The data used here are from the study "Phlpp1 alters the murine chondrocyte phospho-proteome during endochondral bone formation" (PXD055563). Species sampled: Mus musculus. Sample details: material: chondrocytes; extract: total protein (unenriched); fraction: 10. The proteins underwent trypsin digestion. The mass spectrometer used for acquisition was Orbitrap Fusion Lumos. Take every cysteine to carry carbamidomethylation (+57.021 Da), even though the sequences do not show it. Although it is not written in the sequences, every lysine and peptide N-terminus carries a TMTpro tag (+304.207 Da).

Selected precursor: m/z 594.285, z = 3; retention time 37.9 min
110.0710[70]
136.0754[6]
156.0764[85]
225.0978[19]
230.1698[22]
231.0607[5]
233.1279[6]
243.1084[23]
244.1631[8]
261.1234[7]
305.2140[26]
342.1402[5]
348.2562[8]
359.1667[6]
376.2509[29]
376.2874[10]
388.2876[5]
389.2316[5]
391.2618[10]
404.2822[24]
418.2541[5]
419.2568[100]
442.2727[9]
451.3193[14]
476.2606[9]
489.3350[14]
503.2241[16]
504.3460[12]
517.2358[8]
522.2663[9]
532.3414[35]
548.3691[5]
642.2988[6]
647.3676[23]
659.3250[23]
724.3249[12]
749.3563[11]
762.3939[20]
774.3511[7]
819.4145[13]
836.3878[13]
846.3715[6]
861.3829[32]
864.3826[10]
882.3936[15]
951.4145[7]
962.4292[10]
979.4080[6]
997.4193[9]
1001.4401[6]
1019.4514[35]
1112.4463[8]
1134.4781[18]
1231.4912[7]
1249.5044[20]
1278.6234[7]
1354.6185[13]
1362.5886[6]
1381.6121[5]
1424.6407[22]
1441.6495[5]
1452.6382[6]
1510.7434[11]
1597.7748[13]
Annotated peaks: 156.0764 y1+, 243.1084 y2+, 503.2241 y4+, 659.3250 y5+, 774.3511 y6+, 861.3829 y7+, 962.4292 y8+, 1019.4514 y9+, 1134.4781 y10+, 1249.5044 y11+, 1362.5886 y12+, 419.2568 b1+, 532.3414 b2+, 647.3676 b3+, 762.3939 b4+, 819.4145 b5+, 1278.6234 b9+, 225.0978 y2-H2O+, 642.2988 y5-NH3+, 1001.4401 y9-H2O+, 1231.4912 y11-H2O+, 391.2618 a1+, 504.3460 a2+, 231.0607 int(DD), 233.1279 int(PY-CO), 261.1234 int(PY), 359.1667 int(SDR), 110.0710 imm H, 136.0754 imm Y, 305.2140 intact tag
Putative peptide: NIDDGTSDRPYSH, firm
Chemical formula: C68[13C]7H114N20[15N]2O28 | Theoretical neutral mass: 1779.8348 Da | Bonds covered: 11 of 12 | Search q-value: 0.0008 | From protein: Large ribosomal subunit protein eL27 (Rpl27, P61358) | Location: 28-40 | Observed mass: 1779.833 Da | Peptide ends: one end was not made by the enzyme